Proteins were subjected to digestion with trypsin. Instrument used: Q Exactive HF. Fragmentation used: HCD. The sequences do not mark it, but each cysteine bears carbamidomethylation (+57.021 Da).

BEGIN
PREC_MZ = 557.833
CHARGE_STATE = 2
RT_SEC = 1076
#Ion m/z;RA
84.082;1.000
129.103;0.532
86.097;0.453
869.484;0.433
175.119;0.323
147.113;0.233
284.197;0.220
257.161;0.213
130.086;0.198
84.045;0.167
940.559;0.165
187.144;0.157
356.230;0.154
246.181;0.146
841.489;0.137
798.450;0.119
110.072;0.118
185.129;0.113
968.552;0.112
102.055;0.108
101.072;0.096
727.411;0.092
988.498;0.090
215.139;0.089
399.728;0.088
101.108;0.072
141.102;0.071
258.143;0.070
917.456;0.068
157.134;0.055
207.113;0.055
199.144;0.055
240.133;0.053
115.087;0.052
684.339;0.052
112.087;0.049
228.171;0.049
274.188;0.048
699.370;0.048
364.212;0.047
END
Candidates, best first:
1. TLVRQEAAVK [firm, 99%]
Modifications: none
Molecular formula: C48H87N15O15
Intensity explained: 71%
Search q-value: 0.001
Observed mass: 1113.651 Da
Matched peaks:
  147.113 y1
  246.181 y2
  215.139 b2
  727.411 b6
  364.212 b6++
  798.450 b7
  399.728 b7++
  869.484 b8
  968.552 b9
  129.103 y1-H2O
  130.086 y1-NH3
  228.171 y2-H2O
  187.144 a2
  841.489 a8
  940.559 a9
  84.045 E-H2O immonium
  84.082 K-NH3 immonium
  86.097 L/I immonium
  101.072 Q immonium
  101.108 K immonium
  102.055 E immonium
  112.087 R-NH3 immonium